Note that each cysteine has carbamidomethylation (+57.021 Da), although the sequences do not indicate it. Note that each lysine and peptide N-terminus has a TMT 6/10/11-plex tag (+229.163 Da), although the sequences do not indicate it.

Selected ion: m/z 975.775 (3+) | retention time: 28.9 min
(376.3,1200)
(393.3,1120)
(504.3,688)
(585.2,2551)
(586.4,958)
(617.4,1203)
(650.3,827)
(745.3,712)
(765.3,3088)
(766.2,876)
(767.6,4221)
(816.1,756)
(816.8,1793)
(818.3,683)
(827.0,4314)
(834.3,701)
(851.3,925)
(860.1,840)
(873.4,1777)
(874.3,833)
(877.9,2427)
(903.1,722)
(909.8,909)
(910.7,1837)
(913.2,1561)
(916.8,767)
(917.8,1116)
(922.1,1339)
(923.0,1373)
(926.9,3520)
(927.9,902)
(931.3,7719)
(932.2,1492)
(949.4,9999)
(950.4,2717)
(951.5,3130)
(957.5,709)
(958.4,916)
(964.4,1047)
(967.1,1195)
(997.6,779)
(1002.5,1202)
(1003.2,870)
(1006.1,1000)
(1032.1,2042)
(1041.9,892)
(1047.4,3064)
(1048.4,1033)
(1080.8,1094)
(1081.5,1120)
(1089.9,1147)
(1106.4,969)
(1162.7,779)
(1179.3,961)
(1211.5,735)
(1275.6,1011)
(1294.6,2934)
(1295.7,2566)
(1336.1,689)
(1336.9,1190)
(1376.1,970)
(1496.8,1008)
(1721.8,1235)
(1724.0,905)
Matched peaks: 376.3 [y1 +K], 504.3 [y2 +Q], 617.4 [y3 +L], 745.3 [y4 +Q], 873.4 [y5 +Q], 1002.5 [y6 +E], 1294.6 [y8 +YE], 1496.8 [y10 +SD], 827.0 [y11++ +R], 997.6 [y14++ +DPE], 1080.8 [y15++ +S(+79.97)], 393.3 [b1 +Y], 650.3 [b3 +QE], 765.3 [b4 +D], 1047.4 [b6 +S(+79.97)D], 816.8 [b11++], 1211.5 [b17++], 1275.6 [b18++ +Q], 1032.1 [y15-H3PO4++], 834.3 [b5-H3PO4], 949.4 [b6-H3PO4], 767.6 [b11-H3PO4++], 913.2 [b13-H3PO4++], 1041.9 [b15-H3PO4++], 1106.4 [b16-H3PO4++], 1162.7 [b17-H3PO4++], 766.2 [b4 isotope], 874.3 [y5 isotope], 950.4 [b6-H3PO4 isotope], 1048.4 [b6 isotope], 1295.7 [y8 isotope]
Hits:
- YQEDS(+79.97)DPERSDYEEQQLQK [0.95]
Modified residues: phosphorylation on S5
Calculated mass: 2924.3119 Da
Explained intensity: 55%
Bonds covered: 14 of 18
From protein: RNA demethylase ALKBH5 (ALKBH5, Q6P6C2)
Residues: 60-78
Order not shown by the fragments: Q2-E3, P7-E8, S10-D11, Y12-E13

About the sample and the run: Organism(s): Homo sapiens. Experimental condition: strain: HEK293T; material: cells; extract: phosphopeptide enrichment (Fe-NTA); fraction: 4. The protease here was trypsin. Instrument used: Orbitrap Fusion Lumos. Fragmentation used: CID. Low-resolution MS/MS; allow 0.5 m/z on fragment masses.